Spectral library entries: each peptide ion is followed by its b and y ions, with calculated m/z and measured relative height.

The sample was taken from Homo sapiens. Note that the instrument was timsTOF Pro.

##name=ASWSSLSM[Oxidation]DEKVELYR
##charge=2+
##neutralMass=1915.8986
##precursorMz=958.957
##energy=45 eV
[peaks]
338.182 | 631 y2
345.156 | 408 b3
432.188 | 569 b4
451.266 | 569 y3
519.220 | 292 b5
580.309 | 477 y4
632.304 | 254 b6
679.377 | 923 y5
719.336 | 415 b7
807.472 | 315 y6
936.515 | 477 y7
1051.542 | 461 y8
1110.441 | 108 b10
1198.577 | 331 y9
1285.609 | 1000 y10
1337.604 | 446 b12
1398.693 | 392 y11
1485.725 | 323 y12
1572.757 | 85 y13

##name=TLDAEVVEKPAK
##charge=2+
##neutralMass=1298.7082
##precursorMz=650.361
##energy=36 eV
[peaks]
215.139 | 525 b2
315.203 | 195 y3
330.166 | 483 b3
401.203 | 1000 b4
443.298 | 449 y4
530.246 | 593 b5
572.340 | 398 y5
629.314 | 356 b6
671.409 | 415 y6
770.477 | 636 y7
899.520 | 195 y8
970.557 | 576 y9
1085.584 | 432 y10

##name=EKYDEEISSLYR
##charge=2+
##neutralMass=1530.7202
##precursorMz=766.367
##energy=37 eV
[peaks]
338.182 | 226 y2
421.208 | 617 b3
451.266 | 452 y3
536.235 | 209 b4
538.298 | 461 y4
625.330 | 1000 y5
665.278 | 356 b5
738.414 | 904 y6
794.320 | 487 b6
867.457 | 461 y7
996.500 | 209 y8
1111.527 | 339 y9
1194.552 | 409 b10
1274.590 | 191 y10
1357.616 | 87 b11

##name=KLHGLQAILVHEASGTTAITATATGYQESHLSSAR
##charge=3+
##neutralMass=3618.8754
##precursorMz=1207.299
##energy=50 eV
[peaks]
333.188 | 526 y3
379.245 | 568 b3
420.220 | 495 y4
436.267 | 558 b4
533.304 | 621 y5
549.351 | 695 b5
605.875 | 379 b11++
617.794 | 379 y11++
670.363 | 642 y6
677.409 | 526 b6
703.837 | 642 y13++
748.446 | 274 b7
749.430 | 558 b14++
789.879 | 642 y15++
861.531 | 505 b8
886.438 | 790 y8
914.507 | 695 b18++
971.049 | 568 b19++
1014.496 | 695 y9
1021.573 | 379 b20++
1033.511 | 600 y20++
1057.092 | 463 b21++
1073.683 | 137 b10
1107.616 | 232 b22++
1141.056 | 589 y23++
1143.134 | 474 b23++
1177.560 | 126 y10
1193.658 | 1000 b24++
1210.742 | 116 b11
1222.169 | 537 b25++
1234.581 | 705 y11
1274.107 | 347 y25++
1303.700 | 337 b26++
1335.629 | 116 y12
1367.730 | 105 b27++
1406.666 | 232 y13
1436.725 | 105 y28++
1578.751 | 326 y15

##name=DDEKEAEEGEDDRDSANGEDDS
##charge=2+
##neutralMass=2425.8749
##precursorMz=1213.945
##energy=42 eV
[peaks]
488.199 | 458 b4
688.278 | 1000 b6
794.280 | 458 y8
1065.408 | 500 y10
1180.435 | 958 y11
1247.455 | 688 b11

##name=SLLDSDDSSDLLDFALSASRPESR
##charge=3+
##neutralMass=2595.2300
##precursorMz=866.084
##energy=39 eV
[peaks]
201.123 | 620 b2
262.151 | 407 y2
314.207 | 221 b3
429.234 | 248 b4
610.823 | 336 y11++
724.878 | 540 y13++
731.379 | 248 y6
746.320 | 646 b7
882.450 | 726 y16++
983.479 | 354 y18++
1040.993 | 451 y19++
1073.570 | 89 y10
1084.509 | 832 y20++
1142.022 | 1000 y21++
1198.564 | 345 y22++

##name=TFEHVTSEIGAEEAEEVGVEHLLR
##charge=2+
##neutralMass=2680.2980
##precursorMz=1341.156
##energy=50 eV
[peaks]
401.287 | 787 y3
515.225 | 667 b4
667.389 | 1000 y5
766.457 | 387 y6
1044.500 | 653 b9
1172.558 | 693 b11
1180.632 | 133 y10
1430.643 | 533 b13

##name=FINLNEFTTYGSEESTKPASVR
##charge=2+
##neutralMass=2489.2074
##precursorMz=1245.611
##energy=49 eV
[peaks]
361.219 | 1000 y3
488.287 | 828 b4
529.309 | 953 y5
845.484 | 625 y8
878.441 | 438 b7
1080.536 | 984 b9
1247.623 | 938 y12
1612.781 | 406 y15

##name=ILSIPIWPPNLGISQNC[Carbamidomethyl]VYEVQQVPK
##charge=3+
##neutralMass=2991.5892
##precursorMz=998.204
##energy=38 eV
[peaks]
314.207 | 962 b3
427.292 | 800 b4
471.293 | 275 y4
682.337 | 538 y11++
698.420 | 688 y6
789.883 | 1000 y13++
823.508 | 900 b7
827.462 | 288 y7
990.525 | 575 y8
1085.552 | 538 y19++
1283.660 | 125 y22++

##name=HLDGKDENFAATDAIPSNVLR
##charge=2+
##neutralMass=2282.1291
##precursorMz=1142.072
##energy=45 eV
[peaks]
251.150 | 305 b2
288.203 | 884 y2
366.177 | 1000 b3
551.294 | 274 b5
666.321 | 516 b6
685.399 | 274 y6
795.363 | 421 b7
798.483 | 274 y7
869.520 | 474 y8
984.547 | 253 y9
1056.474 | 474 b9
1085.595 | 716 y10
1127.512 | 642 b10
1156.632 | 211 y11

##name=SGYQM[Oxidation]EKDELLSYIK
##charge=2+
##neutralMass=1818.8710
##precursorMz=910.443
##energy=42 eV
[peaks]
260.197 | 755 y2
308.124 | 589 b3
423.260 | 1000 y3
436.183 | 389 b4
510.292 | 656 y4
583.218 | 889 b5
623.376 | 400 y5
712.261 | 767 b6
736.460 | 456 y6
840.356 | 533 b7
865.503 | 133 y7
955.383 | 600 b8
980.530 | 367 y8
1084.425 | 278 b9
1108.625 | 311 y9
1197.509 | 822 b10
1237.667 | 267 y10

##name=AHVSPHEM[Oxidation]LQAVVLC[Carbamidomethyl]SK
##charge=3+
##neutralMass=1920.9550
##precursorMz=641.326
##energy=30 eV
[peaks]
209.103 | 464 b2
234.145 | 393 y2
308.172 | 500 b3
315.161 | 476 b6++
379.683 | 780 b7++
394.175 | 411 y3
395.204 | 155 b4
453.200 | 310 b8++
507.260 | 458 y4
509.742 | 1000 b9++
573.772 | 345 b10++
606.328 | 417 y5
609.290 | 417 b11++
629.315 | 500 b6
647.331 | 280 y11++
658.824 | 560 b12++
705.396 | 280 y6
715.860 | 315 y12++
758.358 | 77 b7
764.387 | 464 y13++
764.901 | 363 b14++
776.433 | 333 y7
807.903 | 714 y14++
857.437 | 196 y15++
904.492 | 256 y8
905.393 | 464 b8
1164.612 | 185 y10
1293.654 | 339 y11

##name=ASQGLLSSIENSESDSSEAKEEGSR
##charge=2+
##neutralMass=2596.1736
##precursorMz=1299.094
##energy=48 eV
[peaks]
319.172 | 411 y3
344.156 | 696 b4
570.325 | 411 b6
577.258 | 875 y5
657.357 | 696 b7
744.389 | 1000 b8
1100.558 | 179 b11
1281.555 | 679 y12